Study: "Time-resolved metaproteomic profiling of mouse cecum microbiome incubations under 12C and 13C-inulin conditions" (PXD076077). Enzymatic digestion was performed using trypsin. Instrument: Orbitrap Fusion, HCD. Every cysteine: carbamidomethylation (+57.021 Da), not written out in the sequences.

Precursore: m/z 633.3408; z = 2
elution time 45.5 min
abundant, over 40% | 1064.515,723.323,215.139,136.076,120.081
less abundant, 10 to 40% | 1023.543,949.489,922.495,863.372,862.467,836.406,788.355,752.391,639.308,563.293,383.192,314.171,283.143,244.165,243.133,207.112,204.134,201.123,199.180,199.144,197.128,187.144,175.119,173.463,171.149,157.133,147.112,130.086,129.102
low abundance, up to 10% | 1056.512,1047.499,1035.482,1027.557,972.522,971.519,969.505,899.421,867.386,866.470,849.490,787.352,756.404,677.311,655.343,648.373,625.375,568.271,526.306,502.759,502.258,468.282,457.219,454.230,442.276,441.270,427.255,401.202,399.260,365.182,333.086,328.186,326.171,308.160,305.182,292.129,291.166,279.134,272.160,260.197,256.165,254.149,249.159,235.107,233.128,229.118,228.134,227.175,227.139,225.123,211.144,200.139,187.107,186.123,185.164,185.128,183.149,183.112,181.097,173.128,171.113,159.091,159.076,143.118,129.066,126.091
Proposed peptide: ELTGILANYSGK (almost certain, 99%)
Mods: none
Formula: C56H92N14O19
Theoretical neutral mass: 1264.6663 Da
Bonds covered: 10 of 11
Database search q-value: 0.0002
Precursor neutral mass: 1264.667 Da
Interpreted peaks: 129.102 [y1-18] | 130.086 [y1-17] | 136.076 [imm. Y] | 147.112 [y1] | 186.123 [y2-18] | 187.107 [y2-17] | 204.134 [y2] | 215.139 [a2] | 225.123 [b2-18] | 243.133 [b2] | 254.149 [LTG-18 internal] | 272.160 [LTG internal] | 291.166 [y3] | 326.171 [b3-18] | 383.192 [b4-18] | 401.202 [b4] | 454.230 [y4] | 568.271 [y5] | 639.308 [y6] | 752.391 [y7] | 922.495 [y9] | 1023.543 [y10]